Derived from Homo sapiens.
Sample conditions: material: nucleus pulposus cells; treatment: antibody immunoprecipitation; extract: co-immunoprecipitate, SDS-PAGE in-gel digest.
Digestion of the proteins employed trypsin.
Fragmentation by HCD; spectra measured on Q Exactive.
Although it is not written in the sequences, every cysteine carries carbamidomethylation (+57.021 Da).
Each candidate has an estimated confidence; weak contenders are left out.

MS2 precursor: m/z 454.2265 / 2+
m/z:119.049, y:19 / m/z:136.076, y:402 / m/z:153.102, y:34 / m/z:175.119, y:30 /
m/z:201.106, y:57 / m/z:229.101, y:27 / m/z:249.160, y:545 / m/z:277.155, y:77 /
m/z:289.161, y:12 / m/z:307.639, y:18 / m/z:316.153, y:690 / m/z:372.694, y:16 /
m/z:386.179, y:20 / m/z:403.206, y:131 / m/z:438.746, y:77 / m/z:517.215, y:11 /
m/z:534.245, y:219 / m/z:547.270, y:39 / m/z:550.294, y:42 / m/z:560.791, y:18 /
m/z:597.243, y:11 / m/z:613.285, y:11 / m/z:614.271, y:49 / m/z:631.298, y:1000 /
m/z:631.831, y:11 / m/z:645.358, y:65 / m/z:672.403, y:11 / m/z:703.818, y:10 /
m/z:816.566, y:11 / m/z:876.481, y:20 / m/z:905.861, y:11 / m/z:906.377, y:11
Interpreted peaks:
m/z 175.119: y1
m/z 289.161: y2
m/z 403.206: y3
m/z 534.245: y4
m/z 631.298: y5
m/z 316.153: y5++
m/z 372.694: y6++
m/z 277.155: b2
m/z 386.179: y3-NH3
m/z 517.215: y4-NH3
m/z 614.271: y5-NH3
m/z 307.639: y5-NH3++
m/z 249.160: a2
m/z 201.106: int(PM-CO)
m/z 229.101: int(PM)
m/z 136.076: imm(Y)
Top candidate: YLPMNNR
Confidence: near certain, 99%
Precursor error: +0.3 ppm | Backbone bonds with an ion: 6 of 6 | From protein: Constitutive coactivator of PPAR-gamma-like protein 2 (FAM120C, Q9NX05) | Species: Homo sapiens | Residues the ladder does not order: none